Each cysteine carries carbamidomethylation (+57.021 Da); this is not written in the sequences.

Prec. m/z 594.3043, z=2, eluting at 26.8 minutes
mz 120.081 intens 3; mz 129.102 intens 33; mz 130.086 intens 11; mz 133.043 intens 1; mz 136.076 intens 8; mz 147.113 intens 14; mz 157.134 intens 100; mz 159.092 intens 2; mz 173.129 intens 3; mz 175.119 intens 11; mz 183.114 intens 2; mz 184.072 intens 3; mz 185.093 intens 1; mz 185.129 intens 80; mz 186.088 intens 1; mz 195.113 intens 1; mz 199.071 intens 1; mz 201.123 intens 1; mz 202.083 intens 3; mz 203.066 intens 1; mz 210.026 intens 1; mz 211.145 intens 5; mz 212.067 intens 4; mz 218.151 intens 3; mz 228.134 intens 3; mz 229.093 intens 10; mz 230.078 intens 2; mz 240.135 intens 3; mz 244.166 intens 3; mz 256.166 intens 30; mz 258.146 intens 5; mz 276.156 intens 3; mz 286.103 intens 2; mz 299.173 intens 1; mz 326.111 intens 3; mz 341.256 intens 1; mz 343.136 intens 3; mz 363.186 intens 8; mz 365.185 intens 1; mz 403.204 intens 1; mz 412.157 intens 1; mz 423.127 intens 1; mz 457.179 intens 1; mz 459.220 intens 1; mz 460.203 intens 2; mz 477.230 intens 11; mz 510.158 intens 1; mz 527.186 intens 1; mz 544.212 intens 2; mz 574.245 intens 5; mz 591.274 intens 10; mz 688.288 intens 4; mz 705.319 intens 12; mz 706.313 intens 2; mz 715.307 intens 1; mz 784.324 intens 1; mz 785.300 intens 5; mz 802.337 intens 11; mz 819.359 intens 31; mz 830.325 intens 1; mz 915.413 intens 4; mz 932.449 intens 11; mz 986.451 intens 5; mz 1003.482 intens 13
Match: ALAINNNNSEK (very high)
Theoretical neutral mass: 1186.5942 Da
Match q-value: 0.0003
Source protein: Flagellar hook-associated protein 2 (fliD, Q73MN6)
Residues: 341-351
Species: Treponema denticola
Measured neutral mass: 1186.594 Da
Order not shown by the fragments: A1-L2
Labelled peaks:
147.113 → y1+
276.156 → y2+
363.186 → y3+
477.230 → y4+
591.274 → y5+
705.319 → y6+
819.359 → y7+
932.449 → y8+
1003.482 → y9+
185.129 → b2+
256.166 → b3+
129.102 → y1-H2O+
130.086 → y1-NH3+
258.146 → y2-H2O+
459.220 → y4-H2O+
460.203 → y4-NH3+
574.245 → y5-NH3+
688.288 → y6-NH3+
802.337 → y7-NH3+
915.413 → y8-NH3+
986.451 → y9-NH3+
157.134 → a2+
184.072 → internal NS-H2O
202.083 → internal NS
228.134 → internal IN
229.093 → internal NN
299.173 → internal AIN
343.136 → internal NNN
457.179 → internal NNNN

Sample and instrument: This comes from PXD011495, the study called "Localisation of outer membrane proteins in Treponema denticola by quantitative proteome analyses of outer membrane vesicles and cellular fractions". Taxonomy: Treponema denticola ATCC 35405. Conditions of this sample: strain: ATCC 35405. Digest: trypsin. Fragmentation by HCD; spectra measured on Q Exactive.